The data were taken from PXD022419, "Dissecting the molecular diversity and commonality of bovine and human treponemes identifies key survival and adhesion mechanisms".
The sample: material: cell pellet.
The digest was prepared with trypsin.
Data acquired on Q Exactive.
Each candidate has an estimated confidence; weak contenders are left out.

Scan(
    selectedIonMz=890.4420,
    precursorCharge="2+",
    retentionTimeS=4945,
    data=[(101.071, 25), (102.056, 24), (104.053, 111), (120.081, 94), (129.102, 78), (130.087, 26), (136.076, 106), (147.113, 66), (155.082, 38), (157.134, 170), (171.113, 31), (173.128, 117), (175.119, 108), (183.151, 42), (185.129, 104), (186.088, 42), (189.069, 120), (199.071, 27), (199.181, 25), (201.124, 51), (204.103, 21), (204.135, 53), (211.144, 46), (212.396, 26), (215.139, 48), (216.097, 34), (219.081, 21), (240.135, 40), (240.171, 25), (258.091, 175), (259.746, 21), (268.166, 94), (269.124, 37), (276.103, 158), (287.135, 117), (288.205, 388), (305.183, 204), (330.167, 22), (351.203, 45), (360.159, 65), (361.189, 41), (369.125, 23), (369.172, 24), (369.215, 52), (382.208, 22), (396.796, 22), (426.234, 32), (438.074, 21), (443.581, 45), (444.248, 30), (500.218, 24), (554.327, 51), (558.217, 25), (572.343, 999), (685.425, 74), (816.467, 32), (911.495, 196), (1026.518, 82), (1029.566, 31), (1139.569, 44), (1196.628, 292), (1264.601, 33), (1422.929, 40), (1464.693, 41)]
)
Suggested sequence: MGSIESMLDMLPGLTGK (confidence 99%)
Elemental formula: C75H130N18O25S3
Calculated monoisotopic mass: 1778.8617 Da
Error: +4.4 ppm
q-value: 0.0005
Protein match: Signal recognition particle protein (ffh, A0A0B7GUU0)
Position in protein: 342-358
Measured neutral mass: 1778.869 Da
Assignments:
| m/z | ion |
|---|---|
| 147.113 | y1 +K |
| 204.135 | y2 +G |
| 305.183 | y3 +T |
| 572.343 | y6 +PGL |
| 685.425 | y7 +L |
| 816.467 | y8 +M |
| 189.069 | b2 +MG |
| 276.103 | b3 +S |
| 129.102 | y1-H2O |
| 130.087 | y1-NH3 |
| 554.327 | y6-H2O |
| 258.091 | b3-H2O |
| 500.218 | b5-H2O |
| 268.166 | int LPG |
| 330.167 | int SIE |
| 360.159 | int MLD |
| 369.215 | int PGLT |
| 426.234 | int PGLTG |
| 102.056 | Imm-E |
| 104.053 | Imm-M |